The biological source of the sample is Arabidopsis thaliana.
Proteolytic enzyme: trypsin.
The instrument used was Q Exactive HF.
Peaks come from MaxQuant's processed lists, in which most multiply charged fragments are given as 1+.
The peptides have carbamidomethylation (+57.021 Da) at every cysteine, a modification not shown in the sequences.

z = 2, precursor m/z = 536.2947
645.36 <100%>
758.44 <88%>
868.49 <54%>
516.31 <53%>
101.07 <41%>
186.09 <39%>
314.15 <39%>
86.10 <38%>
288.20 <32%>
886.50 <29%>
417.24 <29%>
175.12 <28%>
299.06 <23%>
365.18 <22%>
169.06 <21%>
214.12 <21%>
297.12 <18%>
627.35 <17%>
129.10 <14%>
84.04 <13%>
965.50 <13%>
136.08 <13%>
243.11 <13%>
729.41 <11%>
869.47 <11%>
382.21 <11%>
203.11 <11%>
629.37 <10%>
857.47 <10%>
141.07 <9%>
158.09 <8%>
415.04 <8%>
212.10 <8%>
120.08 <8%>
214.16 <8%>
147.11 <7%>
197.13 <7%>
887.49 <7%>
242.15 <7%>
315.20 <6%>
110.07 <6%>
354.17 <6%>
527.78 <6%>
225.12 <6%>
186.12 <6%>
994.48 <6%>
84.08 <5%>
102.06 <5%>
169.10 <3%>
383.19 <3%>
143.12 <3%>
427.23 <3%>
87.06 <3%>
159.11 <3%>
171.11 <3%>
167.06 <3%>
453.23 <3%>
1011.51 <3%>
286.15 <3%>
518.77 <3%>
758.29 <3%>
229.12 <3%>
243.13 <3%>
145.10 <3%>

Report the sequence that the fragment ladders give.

With a charge of 2+, the precursor at m/z 536.2947 amounts to 1070.575 Da as a neutral molecule.

Reading from the C-terminal end, the y series starts at water plus a proton (19.018):
y1 175.12: +156.10 = R
y2 288.20: +113.08 = L/I
y3 417.24: +129.04 = E
y4 516.31: +99.07 = V
y5 645.36: +129.05 = E
y6 758.44: +113.08 = L/I
y7 886.50: +128.06 = Q
The gap from the last y ion to the whole peptide (MH+) is 185.08, which corresponds to a mass that would fit A + N, or G + Q

Starting from a proton (1.007), the b series reads from the N-terminus:
b2 186.09: +185.08 = a mass that would fit A + N, or G + Q
b3 314.15: +128.06 = Q
b4 427.23: +113.08 = L/I

Result: [gap 185.08]QLEVELR, incomplete where a mass is shown. Mass does not tell L from I, so L stands for either.

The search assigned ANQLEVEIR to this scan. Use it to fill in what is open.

185.08 = AN (calculated 185.080)
Its calculated mass is 1070.572 Da, and the precursor gives 1070.575.

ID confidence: very high, 99%
Peak identities:
m/z 175.12: y1 +R
m/z 288.20: y2 +I
m/z 417.24: y3 +E
m/z 516.31: y4 +V
m/z 645.36: y5 +E
m/z 758.44: y6 +L
m/z 886.50: y7 +Q
m/z 186.09: b2 +AN
m/z 314.15: b3 +Q
m/z 427.23: b4 +L
m/z 627.35: y5-H2O
m/z 868.49: y7-H2O
m/z 869.47: y7-NH3
m/z 169.06: b2-NH3
m/z 297.12: b3-NH3
m/z 158.09: a2
m/z 286.15: a3
m/z 527.78: precursor-NH3^2
m/z 214.16: internal QL-CO
m/z 225.12: internal LE-H2O
m/z 229.12: internal EV
m/z 242.15: internal QL
m/z 243.11: internal NQ
m/z 243.13: internal LE
m/z 84.04: imm(E-H2O)
m/z 86.10: imm(L/I)
m/z 87.06: imm(N)
m/z 101.07: imm(Q)
m/z 102.06: imm(E)